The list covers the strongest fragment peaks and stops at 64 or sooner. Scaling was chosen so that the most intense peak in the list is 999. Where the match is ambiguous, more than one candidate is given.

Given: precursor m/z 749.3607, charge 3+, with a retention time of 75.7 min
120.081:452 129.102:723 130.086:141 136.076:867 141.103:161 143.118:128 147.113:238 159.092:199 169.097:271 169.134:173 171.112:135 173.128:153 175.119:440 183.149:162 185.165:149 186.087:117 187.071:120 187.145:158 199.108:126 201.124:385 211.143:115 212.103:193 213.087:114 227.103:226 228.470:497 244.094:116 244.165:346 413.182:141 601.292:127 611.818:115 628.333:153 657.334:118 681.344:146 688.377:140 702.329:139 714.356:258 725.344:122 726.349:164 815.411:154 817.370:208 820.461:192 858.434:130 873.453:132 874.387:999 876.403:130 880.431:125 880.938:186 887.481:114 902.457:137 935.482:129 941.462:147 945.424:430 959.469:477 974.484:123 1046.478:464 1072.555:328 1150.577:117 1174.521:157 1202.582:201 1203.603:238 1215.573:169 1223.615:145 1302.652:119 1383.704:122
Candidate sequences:
  KDIEDTLSGIQTAGCGSTFFR | 99%
Modifications: none; Chemical formula: C96H152N26O34S; Calculated mass: 2245.0685 Da; Precursor error: -3.7 ppm; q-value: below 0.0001; Protein's organism: Homo sapiens; Observed mass: 2245.060 Da
Explained peaks:
120.081 452 imm. F
129.102 723 unassigned
130.086 141 unassigned
136.076 867 unassigned
141.103 161 unassigned
143.118 128 unassigned
147.113 238 unassigned
159.092 199 unassigned
169.097 271 unassigned
169.134 173 unassigned
171.112 135 unassigned
173.128 153 unassigned
175.119 440 y1+
183.149 162 unassigned
185.165 149 unassigned
186.087 117 unassigned
187.071 120 unassigned
187.145 158 unassigned
199.108 126 unassigned
201.124 385 unassigned
211.143 115 unassigned
212.103 193 unassigned
213.087 114 unassigned
227.103 226 b2-NH3+
228.470 497 unassigned
244.094 116 unassigned
244.165 346 unassigned
413.182 141 unassigned
601.292 127 b5+
611.818 115 unassigned
628.333 153 unassigned
657.334 118 y5+
681.344 146 unassigned
688.377 140 unassigned
702.329 139 b6+
714.356 258 y6+
725.344 122 unassigned
726.349 164 unassigned
815.411 154 b7+
817.370 208 y7+
820.461 192 unassigned
858.434 130 unassigned
873.453 132 unassigned
874.387 999 y8+
876.403 130 unassigned
880.431 125 unassigned
880.938 186 unassigned
887.481 114 unassigned
902.457 137 b8+
935.482 129 unassigned
941.462 147 b9-H2O+
945.424 430 y9+
959.469 477 b9+
974.484 123 unassigned
1046.478 464 y10+
1072.555 328 b10+
1150.577 117 unassigned
1174.521 157 y11+
1202.582 201 unassigned
1203.603 238 unassigned
1215.573 169 unassigned
1223.615 145 unassigned
1302.652 119 unassigned
1383.704 122 unassigned

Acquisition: Species sampled: Homo sapiens. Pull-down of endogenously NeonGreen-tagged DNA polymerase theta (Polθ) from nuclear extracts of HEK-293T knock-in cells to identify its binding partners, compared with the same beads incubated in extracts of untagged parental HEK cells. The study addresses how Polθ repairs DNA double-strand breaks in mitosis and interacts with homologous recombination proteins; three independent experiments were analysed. Experimental condition: strain: HEK-293T; material: nuclear extract; extract: mNeonGreen-Trap immunoprecipitation. Proteins were proteolysed with trypsin. Mass spectrometer Orbitrap Exploris 480, fragmentation HCD.